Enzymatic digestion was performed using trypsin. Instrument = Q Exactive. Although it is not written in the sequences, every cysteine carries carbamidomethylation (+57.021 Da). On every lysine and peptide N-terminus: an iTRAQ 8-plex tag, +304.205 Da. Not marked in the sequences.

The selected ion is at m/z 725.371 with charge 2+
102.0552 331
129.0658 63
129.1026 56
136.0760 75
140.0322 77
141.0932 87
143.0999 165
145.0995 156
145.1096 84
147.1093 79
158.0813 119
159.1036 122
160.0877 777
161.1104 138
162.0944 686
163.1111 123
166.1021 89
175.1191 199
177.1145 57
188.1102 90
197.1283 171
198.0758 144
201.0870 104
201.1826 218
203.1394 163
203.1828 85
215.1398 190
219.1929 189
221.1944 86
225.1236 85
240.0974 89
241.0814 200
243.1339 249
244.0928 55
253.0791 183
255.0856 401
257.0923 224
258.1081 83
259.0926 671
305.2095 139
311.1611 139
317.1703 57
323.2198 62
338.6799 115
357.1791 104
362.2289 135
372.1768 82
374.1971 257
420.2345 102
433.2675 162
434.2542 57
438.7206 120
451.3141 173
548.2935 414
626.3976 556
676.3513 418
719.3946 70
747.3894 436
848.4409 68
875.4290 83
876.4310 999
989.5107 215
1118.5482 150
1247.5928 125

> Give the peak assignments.
102.0552 imm E
203.1394 y2
305.2095 intact tag
362.2289 b1
433.2675 b2
548.2935 b3
676.3513 b4
719.3946 a5
747.3894 b5
876.4310 b6
989.5107 b7
1118.5482 b8
1247.5928 b9

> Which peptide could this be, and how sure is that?
  GADQAELEEIA, very high

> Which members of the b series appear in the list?
b1, b2, b3, b4, b5, b6, b7, b8 and b9.

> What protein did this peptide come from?
Collagen alpha-3(VI) chain (COL6A3, P12111), residues 586 to 596.

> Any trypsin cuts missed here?
None.